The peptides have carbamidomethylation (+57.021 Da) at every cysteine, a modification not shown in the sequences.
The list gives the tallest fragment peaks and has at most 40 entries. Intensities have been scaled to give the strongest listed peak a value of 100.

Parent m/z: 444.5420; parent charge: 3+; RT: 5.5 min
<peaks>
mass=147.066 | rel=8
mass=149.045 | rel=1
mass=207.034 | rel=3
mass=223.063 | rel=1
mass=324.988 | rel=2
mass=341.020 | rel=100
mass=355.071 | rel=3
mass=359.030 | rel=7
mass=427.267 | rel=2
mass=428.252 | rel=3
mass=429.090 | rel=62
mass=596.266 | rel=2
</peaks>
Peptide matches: {"HHQAYVDGYNK": "about even"}
Observed mass: 1330.604 Da
Assigned peaks:
<peaks>
mass=147.066 | rel=8 | annotation=?
mass=149.045 | rel=1 | annotation=?
mass=207.034 | rel=3 | annotation=?
mass=223.063 | rel=1 | annotation=?
mass=324.988 | rel=2 | annotation=?
mass=341.020 | rel=100 | annotation=?
mass=355.071 | rel=3 | annotation=?
mass=359.030 | rel=7 | annotation=?
mass=427.267 | rel=2 | annotation=?
mass=428.252 | rel=3 | annotation=?
mass=429.090 | rel=62 | annotation=?
mass=596.266 | rel=2 | annotation=y5
</peaks>

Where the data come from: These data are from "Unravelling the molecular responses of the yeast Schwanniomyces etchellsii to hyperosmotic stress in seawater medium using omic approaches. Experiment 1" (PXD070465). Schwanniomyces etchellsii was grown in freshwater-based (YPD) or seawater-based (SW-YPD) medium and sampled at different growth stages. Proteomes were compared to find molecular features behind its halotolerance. Conditions of this sample: organism: Schwanniomyces etchellsii; strain: CECT 11406; material: yeast cells. enzyme=trypsin. Measured on TripleTOF 6600+.